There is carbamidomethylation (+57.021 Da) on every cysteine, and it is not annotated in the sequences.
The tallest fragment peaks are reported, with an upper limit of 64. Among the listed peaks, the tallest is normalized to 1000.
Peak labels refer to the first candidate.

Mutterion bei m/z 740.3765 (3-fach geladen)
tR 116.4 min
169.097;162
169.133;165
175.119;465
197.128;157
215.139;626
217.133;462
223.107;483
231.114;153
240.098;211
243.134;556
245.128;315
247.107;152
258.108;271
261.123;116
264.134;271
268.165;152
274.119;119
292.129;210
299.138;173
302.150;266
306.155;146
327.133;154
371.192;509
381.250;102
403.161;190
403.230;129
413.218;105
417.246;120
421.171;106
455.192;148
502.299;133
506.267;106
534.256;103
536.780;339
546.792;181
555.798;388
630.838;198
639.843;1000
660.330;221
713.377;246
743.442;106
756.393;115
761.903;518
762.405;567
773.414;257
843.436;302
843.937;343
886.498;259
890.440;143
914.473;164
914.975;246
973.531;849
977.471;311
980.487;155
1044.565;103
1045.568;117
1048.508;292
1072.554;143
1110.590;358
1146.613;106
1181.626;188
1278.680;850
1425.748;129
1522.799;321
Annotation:
175.119,y1 +R
417.246,y3 +LE
660.330,y5 +NE
773.414,y6 +I
886.498,y7 +L
973.531,y8 +S
1110.590,y9 +H
555.798,y9++
1181.626,y10 +A
1278.680,y11 +P
639.843,y11++
1425.748,y12 +F
713.377,y12++
1522.799,y13 +P
761.903,y13++
843.436,y14++ +Y
243.134,b2 +IE
371.192,b3 +Q
534.256,b4 +Y
756.393,y6-NH3
546.792,y9-H2O++
630.838,y11-H2O++
980.487,y16-NH3++
215.139,a2
169.097,int PA
217.133,int PF-CO
240.098,int EQ-H2O
245.128,int PF
258.108,int EQ
261.123,int YP
264.134,int QY-CO
292.129,int QY
299.138,int YY-CO
306.155,int PAH
327.133,int YY
403.161,int EQY-H2O
413.218,int PFPA
421.171,int EQY
455.192,int QYY
762.405,y13++ 13C
843.937,y14++ 13C
Rank 1: IEQYYPFPAHSLINELER
Est. probability: 0.99
Alternative assignments: none in contention
Mods: none | Elemental formula: C103H151N25O30 | Share of listed intensity explained: 75% | Bond coverage: 14 of 17 | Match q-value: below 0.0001 | Protein match: 2-oxoglutarate dehydrogenase E1 component (sucA, Q5LXC7) | Residues: 892-909 | Measured neutral mass: 2218.108 Da

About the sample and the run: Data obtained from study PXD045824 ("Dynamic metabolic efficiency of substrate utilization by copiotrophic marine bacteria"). Organisms in this study: Alteromonas macleodii and Ruegeria pomeroyi DSS-3. Proteins were digested with trypsin. Instrument for these spectra: Orbitrap Fusion.